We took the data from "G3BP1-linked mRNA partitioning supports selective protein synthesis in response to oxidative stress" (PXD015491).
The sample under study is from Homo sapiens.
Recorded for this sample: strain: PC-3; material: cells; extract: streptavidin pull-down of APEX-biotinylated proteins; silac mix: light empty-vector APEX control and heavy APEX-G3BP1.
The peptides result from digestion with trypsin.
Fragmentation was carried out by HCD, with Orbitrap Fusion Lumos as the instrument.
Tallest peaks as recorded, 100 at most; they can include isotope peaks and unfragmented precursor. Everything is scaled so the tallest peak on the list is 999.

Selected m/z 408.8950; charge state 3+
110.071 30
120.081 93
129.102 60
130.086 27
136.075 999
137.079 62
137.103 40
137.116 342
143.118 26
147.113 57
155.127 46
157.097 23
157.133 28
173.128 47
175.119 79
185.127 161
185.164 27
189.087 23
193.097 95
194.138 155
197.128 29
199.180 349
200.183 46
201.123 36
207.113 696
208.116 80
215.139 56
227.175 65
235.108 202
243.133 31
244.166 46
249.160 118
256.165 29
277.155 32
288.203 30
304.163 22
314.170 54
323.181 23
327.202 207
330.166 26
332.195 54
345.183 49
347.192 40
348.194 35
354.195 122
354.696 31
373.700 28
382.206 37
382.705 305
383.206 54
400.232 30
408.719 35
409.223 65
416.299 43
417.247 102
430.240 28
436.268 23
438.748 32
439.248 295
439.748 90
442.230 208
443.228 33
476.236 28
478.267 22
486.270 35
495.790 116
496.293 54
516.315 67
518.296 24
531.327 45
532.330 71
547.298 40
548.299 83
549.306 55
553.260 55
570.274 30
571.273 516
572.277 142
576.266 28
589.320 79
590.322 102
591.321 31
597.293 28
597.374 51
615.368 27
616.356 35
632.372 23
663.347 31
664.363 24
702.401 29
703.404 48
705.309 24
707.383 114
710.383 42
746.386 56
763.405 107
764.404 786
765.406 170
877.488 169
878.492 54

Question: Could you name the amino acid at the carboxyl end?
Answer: R, arginine.

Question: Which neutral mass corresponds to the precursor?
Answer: By the relation M = (m/z − 1.00728) × 3, M is 1223.663 Da.

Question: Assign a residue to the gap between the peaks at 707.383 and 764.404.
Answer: With a residue mass of 57.021, glycine (G) matches the gap of 57.021.

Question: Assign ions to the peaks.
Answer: y1 +R[Label:13C(6)15N(4)] at 185.127; y2 +A at 256.165; y3 +A at 327.202; y4 +D at 442.230; y5 +E at 571.273; y6 +K[Label:13C(6)15N(2)] at 707.383; y6++ at 354.195; y7 +G at 764.404; y7++ at 382.705; y8 +L at 877.488; y8++ at 439.248; y9++ +L at 495.790; b2 +AY at 235.108; b5 +LLG at 518.296; y5-H2O at 553.260; y7-H2O at 746.386; y7-H2O++ at 373.700; y8-H2O++ at 430.240; a2 at 207.113; int(GK[Label:13C(6)15N(2)]) at 194.138; int(LL-CO) at 199.180; int(LL) at 227.175; int(YL-CO) at 249.160; int(YL) at 277.155; int(GK[Label:13C(6)15N(2)]E) at 323.181; int(LGK[Label:13C(6)15N(2)]E) at 436.268; imm(Y) at 136.075; imm(Y) 13C at 137.079; int(LL-CO) 13C at 200.183; a2 13C at 208.116; y6++ 13C at 354.696; y7++ 13C at 383.206; y8++ 13C at 439.748; y9++ 13C at 496.293; y5 13C at 572.277; y7 13C at 765.406; y8 13C at 878.492

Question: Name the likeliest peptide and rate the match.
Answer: AYLLGK[Label:13C(6)15N(2)]EDAAR[Label:13C(6)15N(4)]
Assignment confidence: 0.99

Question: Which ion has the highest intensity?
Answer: m/z 136.075 is identified as imm(Y), representing the immonium ion of tyrosine.

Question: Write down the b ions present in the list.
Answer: b2 and b5.